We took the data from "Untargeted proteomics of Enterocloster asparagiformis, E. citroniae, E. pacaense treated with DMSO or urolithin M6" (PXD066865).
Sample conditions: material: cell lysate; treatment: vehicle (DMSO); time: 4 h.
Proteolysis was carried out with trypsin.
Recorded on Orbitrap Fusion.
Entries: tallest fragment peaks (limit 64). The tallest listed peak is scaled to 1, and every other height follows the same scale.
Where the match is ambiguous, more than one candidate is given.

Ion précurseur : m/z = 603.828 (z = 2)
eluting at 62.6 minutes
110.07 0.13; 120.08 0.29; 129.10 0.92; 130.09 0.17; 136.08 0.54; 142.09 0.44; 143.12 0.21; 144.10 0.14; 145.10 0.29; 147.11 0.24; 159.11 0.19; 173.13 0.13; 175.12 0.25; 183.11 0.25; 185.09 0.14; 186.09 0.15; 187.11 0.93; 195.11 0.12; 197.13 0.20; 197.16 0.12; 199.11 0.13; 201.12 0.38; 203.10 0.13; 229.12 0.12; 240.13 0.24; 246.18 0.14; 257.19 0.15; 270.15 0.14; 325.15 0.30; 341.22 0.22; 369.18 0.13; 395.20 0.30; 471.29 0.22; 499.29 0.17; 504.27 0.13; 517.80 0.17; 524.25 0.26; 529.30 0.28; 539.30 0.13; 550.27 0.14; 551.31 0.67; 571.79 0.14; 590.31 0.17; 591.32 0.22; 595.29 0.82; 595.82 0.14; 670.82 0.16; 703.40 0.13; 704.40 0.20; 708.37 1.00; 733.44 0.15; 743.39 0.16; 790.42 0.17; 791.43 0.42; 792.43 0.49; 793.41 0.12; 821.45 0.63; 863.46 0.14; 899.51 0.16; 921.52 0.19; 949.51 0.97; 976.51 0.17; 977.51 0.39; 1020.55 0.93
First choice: K(+58.01)AQIIAEYGR
P(correct): 75%
Precursor neutral mass: 1205.641 Da
Fragment assignments: 136.08 imm. Y, 159.11 a1, 175.12 y1, 240.13 b2-H2O, 369.18 b3-NH3, 395.20 y3, 471.29 a4, 499.29 b4, 524.25 y4, 595.29 y5, 708.37 y6, 821.45 y7, 949.51 y8, 1020.55 y9